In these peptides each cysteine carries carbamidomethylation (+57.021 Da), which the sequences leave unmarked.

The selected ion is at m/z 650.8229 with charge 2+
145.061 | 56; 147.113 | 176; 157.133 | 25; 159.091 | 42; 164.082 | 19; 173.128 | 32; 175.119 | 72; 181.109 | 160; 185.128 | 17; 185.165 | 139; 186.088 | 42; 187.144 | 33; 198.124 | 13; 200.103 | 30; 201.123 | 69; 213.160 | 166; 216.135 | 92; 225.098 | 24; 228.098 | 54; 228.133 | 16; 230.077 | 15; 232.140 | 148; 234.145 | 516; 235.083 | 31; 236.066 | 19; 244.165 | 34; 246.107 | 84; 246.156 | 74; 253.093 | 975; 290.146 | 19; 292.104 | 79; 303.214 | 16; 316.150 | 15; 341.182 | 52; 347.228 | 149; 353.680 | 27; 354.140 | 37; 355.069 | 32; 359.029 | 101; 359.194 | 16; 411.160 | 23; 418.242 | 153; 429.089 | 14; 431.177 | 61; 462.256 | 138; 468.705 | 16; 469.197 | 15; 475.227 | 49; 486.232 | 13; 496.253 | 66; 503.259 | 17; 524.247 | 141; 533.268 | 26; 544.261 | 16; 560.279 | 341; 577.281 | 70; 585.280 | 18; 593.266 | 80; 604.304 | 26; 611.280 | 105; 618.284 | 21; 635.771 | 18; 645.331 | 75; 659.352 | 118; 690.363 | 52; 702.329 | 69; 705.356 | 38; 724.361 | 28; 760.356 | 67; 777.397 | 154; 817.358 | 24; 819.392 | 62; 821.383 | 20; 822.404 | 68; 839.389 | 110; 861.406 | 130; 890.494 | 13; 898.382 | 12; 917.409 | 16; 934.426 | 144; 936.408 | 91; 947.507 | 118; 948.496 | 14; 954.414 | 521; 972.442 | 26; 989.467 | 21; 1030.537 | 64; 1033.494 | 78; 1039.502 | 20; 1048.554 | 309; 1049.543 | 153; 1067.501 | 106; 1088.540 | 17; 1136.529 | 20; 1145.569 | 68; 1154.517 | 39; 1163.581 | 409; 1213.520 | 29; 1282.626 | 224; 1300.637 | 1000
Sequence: HDTGLSLDDISK (0.99)
Modified residues: none; Molecular formula: C54H89N15O22; Calculated mass: 1299.6307 Da; Precursor mass error: +0.5 ppm; Matched intensity: 62%; Bond coverage: 11 of 11; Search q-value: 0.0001; From protein: Pyruvate carboxylase 1 (pyc-1, O17732); Position in protein: 818-829; Taxon: Caenorhabditis elegans; Neutral mass: 1299.631 Da
Fragment assignments: 1300.64 precursor+, 253.09 b2+, 954.41 b9+, 234.15 y2+, 1163.58 y11+, 1048.55 y10+, 147.11 y1+, 777.40 y7+, 347.23 y3+, 524.25 b5+, 462.26 y4+, 947.51 y9+, 839.39 b8+, 1067.50 b10+, 611.28 b6+, 216.14 y2-H2O+, 936.41 b9-H2O+, 593.27 b6-H2O+, 577.28 y5+, 201.12 int(LS), 1145.57 y11-H2O+, 496.25 a5+, 1030.54 y10-H2O+, 431.18 int(SLDD), 690.36 y6+, 1154.52 b11+, 354.14 b3+, 173.13 int(LS-CO), 235.08 b2-H2O+, 724.36 b7+, 353.68 b7-H2O++, 225.10 a2+, 411.16 b4+, 1136.53 b11-H2O+, 821.38 b8-H2O+, 1039.50 a10+, 359.19 int(TGLS), 468.71 b9-H2O++, 316.15 int(SLD)

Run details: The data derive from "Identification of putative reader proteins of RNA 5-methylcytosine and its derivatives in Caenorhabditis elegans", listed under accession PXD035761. This one is from Caenorhabditis elegans. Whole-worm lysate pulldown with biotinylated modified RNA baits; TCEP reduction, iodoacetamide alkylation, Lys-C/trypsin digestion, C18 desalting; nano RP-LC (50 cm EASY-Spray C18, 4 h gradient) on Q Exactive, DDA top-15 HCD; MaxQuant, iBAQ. Sample conditions: material: whole worm lysate, RNA bait pulldown; time: gravid adult; medium: NGM plates with E. coli HB101. The protein sample was treated with trypsin for digestion. For these measurements the instrument was Q Exactive. Multiply charged fragments may be listed at their singly charged m/z, since the data were charge-deconvoluted.